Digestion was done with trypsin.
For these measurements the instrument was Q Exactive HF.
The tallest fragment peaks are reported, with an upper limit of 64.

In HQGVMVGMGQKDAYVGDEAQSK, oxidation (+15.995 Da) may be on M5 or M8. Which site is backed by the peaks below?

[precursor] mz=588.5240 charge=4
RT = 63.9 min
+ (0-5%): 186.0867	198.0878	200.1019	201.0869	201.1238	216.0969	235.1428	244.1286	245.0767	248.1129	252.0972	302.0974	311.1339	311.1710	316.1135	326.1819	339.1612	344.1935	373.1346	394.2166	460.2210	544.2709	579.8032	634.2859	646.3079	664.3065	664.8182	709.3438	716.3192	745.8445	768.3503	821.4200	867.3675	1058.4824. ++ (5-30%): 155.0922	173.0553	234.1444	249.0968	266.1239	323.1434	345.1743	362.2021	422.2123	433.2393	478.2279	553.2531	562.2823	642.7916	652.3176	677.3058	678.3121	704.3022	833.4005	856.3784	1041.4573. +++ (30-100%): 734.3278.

The assignment to M8 agrees with b(5) at 553.2531, b(6) at 652.3176 and b(7) at 709.3438, while the assignment to M5 does not. The modification is assigned to M8: HQGVMVGM[Oxidation]GQKDAYVGDEAQSK.

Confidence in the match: 98%
Annotated peaks: {"GD internal": 173.0553, "QG internal": 186.0867, "QS-H2O internal": 198.0878, "AQ internal": 200.1019, "EA internal": 201.0869, "QS internal": 216.0969, "y(2)": 234.1444, "KD internal": 244.1286, "DE internal": 245.0767, "b(2)-H2O": 248.1129, "b(2)-NH3": 249.0968, "b(2)": 266.1239, "GDE internal": 302.0974, "DEA internal": 316.1135, "b(3)": 323.1434, "y(6)^2": 339.1612, "y(3)-H2O": 344.1935, "y(3)-NH3": 345.1743, "y(3)": 362.2021, "GDEA internal": 373.1346, "a(4)": 394.2166, "b(4)": 422.2123, "y(4)": 433.2393, "KDAY internal": 478.2279, "y(5)-H2O": 544.2709, "b(5)": 553.2531, "y(5)": 562.2823, "b(12)-NH3^2": 634.2859, "b(12)^2": 642.7916, "b(6)": 652.3176, "y(6)": 677.3058, "b(13)^2": 678.3121, "b(7)": 709.3438, "y(7)-H2O": 716.3192, "y(7)": 734.3278, "y(8)": 833.4005, "b(8)": 856.3784, "b(10)": 1041.4573}